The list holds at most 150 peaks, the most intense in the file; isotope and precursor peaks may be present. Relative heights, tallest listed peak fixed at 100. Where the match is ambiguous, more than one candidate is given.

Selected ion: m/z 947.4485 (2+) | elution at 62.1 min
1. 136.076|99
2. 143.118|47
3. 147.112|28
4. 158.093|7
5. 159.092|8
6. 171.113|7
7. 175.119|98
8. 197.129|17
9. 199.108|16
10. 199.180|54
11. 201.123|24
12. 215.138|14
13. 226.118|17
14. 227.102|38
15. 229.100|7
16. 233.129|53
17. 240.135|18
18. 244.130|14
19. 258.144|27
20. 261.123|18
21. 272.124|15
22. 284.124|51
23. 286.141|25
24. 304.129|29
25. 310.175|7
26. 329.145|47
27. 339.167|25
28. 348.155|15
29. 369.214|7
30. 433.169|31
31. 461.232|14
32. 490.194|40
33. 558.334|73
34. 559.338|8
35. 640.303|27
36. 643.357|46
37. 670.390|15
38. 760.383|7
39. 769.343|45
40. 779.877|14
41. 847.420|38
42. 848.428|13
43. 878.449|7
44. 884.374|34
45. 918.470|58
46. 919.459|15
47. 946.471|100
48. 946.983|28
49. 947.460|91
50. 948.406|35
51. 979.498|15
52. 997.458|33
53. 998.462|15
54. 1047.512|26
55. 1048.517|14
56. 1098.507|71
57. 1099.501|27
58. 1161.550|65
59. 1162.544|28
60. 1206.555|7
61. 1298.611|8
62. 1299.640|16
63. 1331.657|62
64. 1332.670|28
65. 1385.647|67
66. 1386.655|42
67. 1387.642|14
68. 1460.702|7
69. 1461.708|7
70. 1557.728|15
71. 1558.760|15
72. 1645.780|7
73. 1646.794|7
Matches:
1. FTPYSSLTLDESYQSR	99%
Modified residues: none
Molecular formula: C84H124N20O30
Precursor error: +1.7 ppm
Share of listed intensity explained: 28%
Bond coverage: 9 of 15
Neutral mass: 1892.882 Da
What each peak is: 136.076 immonium Y, 158.093 y1-17, 175.119 y1, 348.155 int. PYS, 640.303 y5, 769.343 y6, 884.374 y7, 997.458 y8, 998.462 y8 13C, 1098.507 y9, 1099.501 y9 13C, 1298.611 y11, 1385.647 y12, 1386.655 y12 13C, 1645.780 y14, 1646.794 y14 13C

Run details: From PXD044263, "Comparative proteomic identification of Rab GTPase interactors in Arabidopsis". The sample under study is from Arabidopsis thaliana. Conditions of this sample: strain: Col-0; material: roots; treatment: naphthyl acetic acid; dose: 5 µM; time: 3 days after treatment (17 days growth); medium: 0.3x Murashige and Skoog, 1% sucrose, liquid; extract: anti-GFP co-immunoprecipitation of crosslinked microsomes. The proteins had been digested by trypsin. For these measurements the instrument was Q Exactive.